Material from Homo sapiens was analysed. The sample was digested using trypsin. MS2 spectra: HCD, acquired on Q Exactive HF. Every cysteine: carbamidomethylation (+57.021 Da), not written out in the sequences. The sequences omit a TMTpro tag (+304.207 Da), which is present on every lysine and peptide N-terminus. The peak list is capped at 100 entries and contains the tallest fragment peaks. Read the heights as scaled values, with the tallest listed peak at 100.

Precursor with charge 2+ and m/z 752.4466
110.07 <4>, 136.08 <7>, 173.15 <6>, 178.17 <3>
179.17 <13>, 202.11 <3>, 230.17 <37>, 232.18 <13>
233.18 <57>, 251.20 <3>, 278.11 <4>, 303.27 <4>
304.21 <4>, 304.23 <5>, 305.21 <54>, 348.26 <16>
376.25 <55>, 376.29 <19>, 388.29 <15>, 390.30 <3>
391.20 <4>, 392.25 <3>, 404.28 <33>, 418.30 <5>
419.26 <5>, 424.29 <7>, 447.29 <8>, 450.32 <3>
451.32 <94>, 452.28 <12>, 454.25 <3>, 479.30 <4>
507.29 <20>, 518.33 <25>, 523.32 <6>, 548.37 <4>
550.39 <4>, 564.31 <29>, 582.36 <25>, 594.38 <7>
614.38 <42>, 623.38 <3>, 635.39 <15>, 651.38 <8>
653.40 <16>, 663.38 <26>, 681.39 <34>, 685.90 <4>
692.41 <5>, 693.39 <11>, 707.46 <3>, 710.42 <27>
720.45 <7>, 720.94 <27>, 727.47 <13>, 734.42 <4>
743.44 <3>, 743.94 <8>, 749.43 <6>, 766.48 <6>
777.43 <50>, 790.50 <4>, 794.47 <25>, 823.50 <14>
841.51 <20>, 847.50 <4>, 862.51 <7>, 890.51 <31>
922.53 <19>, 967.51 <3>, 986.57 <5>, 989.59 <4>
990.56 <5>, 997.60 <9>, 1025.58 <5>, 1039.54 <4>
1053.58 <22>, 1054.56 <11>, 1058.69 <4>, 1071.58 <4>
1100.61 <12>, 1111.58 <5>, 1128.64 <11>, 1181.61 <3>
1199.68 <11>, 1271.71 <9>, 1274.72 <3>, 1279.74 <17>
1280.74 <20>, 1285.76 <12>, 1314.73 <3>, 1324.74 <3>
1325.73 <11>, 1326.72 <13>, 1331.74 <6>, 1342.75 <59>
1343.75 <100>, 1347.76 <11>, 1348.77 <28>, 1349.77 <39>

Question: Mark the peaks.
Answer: 451.32 y1 +K, 582.36 y2 +M, 710.42 y3 +Q, 823.50 y4 +I, 986.57 y5 +Y, 1100.61 y6 +N, 404.28 b1 +V, 518.33 b2 +N, 681.39 b3 +Y, 794.47 b4 +I, 922.53 b5 +Q, 1053.58 b6 +M, 692.41 y3-H2O, 693.39 y3-NH3, 663.38 b3-H2O, 376.29 a1, 653.40 a3, 766.48 a4, 1025.58 a6, 743.44 p-H2O(2+), 743.94 p-NH3(2+), 391.20 int. NYI, 136.08 Y immonium, 305.21 cleaved tag

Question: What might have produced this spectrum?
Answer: VNYIQMK (prob. 99%)

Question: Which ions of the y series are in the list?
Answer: y1, y2, y3, y4, y5 and y6.

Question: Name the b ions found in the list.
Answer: b1, b2, b3, b4, b5 and b6.

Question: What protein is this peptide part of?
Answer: Twinfilin-2 (TWF2, Q6IBS0), residues 198 to 204.

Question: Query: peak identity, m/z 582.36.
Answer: The peak at m/z 582.36 is assigned to y2, which represents the last 2 residues (MK), charge 1+.